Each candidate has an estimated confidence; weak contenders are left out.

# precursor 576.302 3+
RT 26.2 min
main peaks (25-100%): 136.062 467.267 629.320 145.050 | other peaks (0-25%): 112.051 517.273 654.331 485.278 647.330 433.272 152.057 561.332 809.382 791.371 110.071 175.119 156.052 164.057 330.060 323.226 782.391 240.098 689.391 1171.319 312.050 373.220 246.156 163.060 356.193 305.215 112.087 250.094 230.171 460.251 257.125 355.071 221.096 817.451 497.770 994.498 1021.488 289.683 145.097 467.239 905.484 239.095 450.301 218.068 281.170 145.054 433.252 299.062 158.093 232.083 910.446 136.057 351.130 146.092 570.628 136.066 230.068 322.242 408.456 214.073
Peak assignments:
  175.119 y1
  373.220 y3
  460.251 y4
  517.273 y5
  654.331 y6
  782.391 y7
  910.446 y8
  433.272 b1
  561.332 b2
  689.391 b3
  817.451 b4
  158.093 y1-17
  356.193 y3-17
  1021.488 y9-17
  570.628 p-17^3
  110.071 H immonium
  112.087 R-17 immonium
  305.215 cleaved tag
Candidates:
1. (tmtpro)-QQQQQQHGSPTR	0.99
Modified residues: a TMTpro tag on the N-terminus
Chemical formula: C64[13C]7H116N24[15N]2O24
Calculated monoisotopic mass: 1725.8831 Da
Explained intensity: 19%
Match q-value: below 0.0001
Protein match: Protein FAM117B (FAM117B, Q6P1L5)
Taxon: Homo sapiens
Measured neutral mass: 1725.884 Da

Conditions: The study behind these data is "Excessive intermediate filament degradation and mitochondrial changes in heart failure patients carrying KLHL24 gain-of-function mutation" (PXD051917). Sampled organism(s): Homo sapiens. The proteins had been digested by trypsin. Instrument = Orbitrap Exploris 480; fragmentation = HCD.